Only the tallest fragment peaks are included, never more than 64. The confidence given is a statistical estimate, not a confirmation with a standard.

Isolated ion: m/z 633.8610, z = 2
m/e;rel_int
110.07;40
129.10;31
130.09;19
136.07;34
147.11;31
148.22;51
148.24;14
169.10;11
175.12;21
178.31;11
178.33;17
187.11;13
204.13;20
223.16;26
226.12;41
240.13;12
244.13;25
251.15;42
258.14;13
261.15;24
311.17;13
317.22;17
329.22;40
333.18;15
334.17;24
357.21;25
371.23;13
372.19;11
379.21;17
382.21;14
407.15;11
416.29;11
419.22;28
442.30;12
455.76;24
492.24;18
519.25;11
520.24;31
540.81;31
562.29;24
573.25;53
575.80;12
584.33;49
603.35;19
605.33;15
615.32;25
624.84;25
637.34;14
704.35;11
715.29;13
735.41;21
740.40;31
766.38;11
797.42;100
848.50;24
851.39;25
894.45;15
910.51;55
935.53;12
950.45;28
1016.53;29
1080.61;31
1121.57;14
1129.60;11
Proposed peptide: VSGLIGHAISANK
ID confidence: 99%
Modified residues: none
Molecular formula: C55H95N17O17
Precursor mass error: -1.4 ppm
Explained intensity: 51%
Cleavages seen: 12 of 12
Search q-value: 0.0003
Order not shown by the fragments: none
Fragment ions:
- 147.11: y1
- 261.15: y2
- 419.22: y4
- 603.35: y6
- 740.40: y7
- 797.42: y8
- 910.51: y9
- 455.76: y9++
- 1080.61: y11
- 540.81: y11++
- 584.33: y12++
- 187.11: b2
- 244.13: b3
- 357.21: b4
- 735.41: b8
- 848.50: b9
- 935.53: b10
- 129.10: y1-H2O
- 130.09: y1-NH3
- 169.10: b2-H2O
- 226.12: b3-H2O
- 329.22: a4
- 240.13: int(SGL-H2O)
- 258.14: int(SGL)
- 371.23: int(SGLI)
- 379.21: int(IGHA)
- 110.07: imm(H)

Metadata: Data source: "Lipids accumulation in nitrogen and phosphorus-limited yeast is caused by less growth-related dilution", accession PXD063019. Species listed for the study: Yarrowia lipolytica and Rhodotorula toruloides. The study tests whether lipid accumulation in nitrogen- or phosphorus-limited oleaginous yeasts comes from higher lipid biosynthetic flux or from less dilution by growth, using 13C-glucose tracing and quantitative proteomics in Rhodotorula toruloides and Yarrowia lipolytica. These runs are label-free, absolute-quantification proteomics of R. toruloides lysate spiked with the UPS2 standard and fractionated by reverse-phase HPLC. The sample: strain: IFO0880; material: cells; method: label-free data-dependent acquisition, Orbitrap Fusion Lumos. Enzyme used for proteolysis: trypsin. Frag. method: HCD.